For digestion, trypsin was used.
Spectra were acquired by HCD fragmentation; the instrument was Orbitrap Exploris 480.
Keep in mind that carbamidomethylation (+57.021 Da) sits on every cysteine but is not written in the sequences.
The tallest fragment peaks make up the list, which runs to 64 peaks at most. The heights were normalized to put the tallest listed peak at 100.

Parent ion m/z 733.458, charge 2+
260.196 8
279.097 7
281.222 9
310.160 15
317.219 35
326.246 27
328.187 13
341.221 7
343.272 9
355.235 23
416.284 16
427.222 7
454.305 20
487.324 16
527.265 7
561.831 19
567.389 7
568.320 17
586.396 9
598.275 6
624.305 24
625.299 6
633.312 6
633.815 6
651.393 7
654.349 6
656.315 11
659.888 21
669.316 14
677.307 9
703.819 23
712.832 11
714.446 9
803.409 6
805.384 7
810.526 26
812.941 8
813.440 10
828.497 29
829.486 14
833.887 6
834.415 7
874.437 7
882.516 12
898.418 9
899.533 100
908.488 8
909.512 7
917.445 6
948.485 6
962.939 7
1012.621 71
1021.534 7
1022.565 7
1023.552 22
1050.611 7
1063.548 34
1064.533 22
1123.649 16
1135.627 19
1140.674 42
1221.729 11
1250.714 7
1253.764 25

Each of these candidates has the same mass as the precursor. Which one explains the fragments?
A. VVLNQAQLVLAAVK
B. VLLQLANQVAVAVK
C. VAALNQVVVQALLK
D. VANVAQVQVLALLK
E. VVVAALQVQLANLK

Answer: B
b and y ions matched in the spectrum: 1 for A, 13 for B, 2 for C, 2 for D and 1 for E.

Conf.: 99%
Annotation:
mz,ion
899.533,y9
1012.621,y10
1140.674,y11
317.219,y3
828.497,y8
326.246,b3
1253.764,y12
355.235,int. LLQ
454.305,b4
416.284,y4
1123.649,y11-NH3
487.324,y5
882.516,y9-NH3
586.396,y6
714.446,y7
341.221,int. VAVA
567.389,b5